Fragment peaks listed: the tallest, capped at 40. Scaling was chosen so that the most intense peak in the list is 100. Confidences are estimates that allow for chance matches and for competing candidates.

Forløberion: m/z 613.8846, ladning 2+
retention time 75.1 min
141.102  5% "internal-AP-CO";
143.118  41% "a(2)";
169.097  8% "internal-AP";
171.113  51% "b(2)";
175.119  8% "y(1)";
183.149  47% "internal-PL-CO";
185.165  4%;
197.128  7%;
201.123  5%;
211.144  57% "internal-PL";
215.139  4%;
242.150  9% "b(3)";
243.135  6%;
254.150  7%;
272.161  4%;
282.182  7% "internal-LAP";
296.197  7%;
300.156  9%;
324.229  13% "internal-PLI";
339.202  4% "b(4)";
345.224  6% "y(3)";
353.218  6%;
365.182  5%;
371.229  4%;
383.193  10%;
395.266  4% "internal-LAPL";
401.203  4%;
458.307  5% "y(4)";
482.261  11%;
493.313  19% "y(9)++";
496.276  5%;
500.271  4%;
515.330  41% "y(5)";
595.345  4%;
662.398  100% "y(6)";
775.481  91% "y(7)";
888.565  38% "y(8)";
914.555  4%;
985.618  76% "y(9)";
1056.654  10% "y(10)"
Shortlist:
1. GLAPLIFGLGIR: firm
Modified residues: none | Explained intensity: 85% | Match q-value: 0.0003 | Order not fixed by the main ion series: G1-L2, G10-I11

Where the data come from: Proteolysis: trypsin. Spectra from Orbitrap Exploris 480, fragmentation method HCD.